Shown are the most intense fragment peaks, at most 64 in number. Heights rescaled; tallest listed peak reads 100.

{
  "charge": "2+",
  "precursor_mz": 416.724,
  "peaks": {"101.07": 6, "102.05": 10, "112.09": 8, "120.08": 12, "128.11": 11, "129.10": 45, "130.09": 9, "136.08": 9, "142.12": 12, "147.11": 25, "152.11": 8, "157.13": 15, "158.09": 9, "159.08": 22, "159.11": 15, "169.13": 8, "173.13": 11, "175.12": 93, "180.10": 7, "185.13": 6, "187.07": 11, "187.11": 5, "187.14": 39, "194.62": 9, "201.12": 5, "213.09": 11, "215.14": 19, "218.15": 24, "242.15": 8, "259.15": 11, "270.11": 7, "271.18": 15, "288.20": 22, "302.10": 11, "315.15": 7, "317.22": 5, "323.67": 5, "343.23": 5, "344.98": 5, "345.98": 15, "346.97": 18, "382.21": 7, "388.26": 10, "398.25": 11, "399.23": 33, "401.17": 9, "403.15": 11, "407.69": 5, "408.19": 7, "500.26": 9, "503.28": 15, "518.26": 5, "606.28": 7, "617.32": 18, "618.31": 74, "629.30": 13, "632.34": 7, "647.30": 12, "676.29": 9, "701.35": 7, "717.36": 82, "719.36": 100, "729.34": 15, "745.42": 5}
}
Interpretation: LTDDAVAK
Probability correct: 0.99
Other candidates: none close
PTMs: none
Order taken from the database: none
Assignments: y1-H2O (129.10) | y1-NH3 (130.09) | y1 (147.11) | a2 (187.14) | y2-NH3 (201.12) | b2 (215.14) | y2 (218.15) | int(AVA) (242.15) | int(DDA) (302.10) | y3 (317.22) | y4 (388.26) | int(DDAV) (401.17) | int(TDDA) (403.15) | y5 (503.28) | y6 (618.31) | y7-H2O (701.35) | y7 (719.36)

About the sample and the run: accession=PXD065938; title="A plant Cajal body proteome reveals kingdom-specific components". The sample originates from Nicotiana benthamiana. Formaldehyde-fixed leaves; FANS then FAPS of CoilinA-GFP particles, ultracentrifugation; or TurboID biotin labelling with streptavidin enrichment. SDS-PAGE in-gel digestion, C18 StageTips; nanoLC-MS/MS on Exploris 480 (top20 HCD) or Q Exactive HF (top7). Sample details: material: leaf nuclear fractions and isolated Cajal bodies; extract: fluorescence-activated sorted nuclei and particles, crosslink reversed; method: label-free, Orbitrap Exploris 480, top20 HCD; pooled peak list. Digestion enzyme: trypsin. Multiply charged fragments may be listed at their singly charged m/z, since the data were charge-deconvoluted.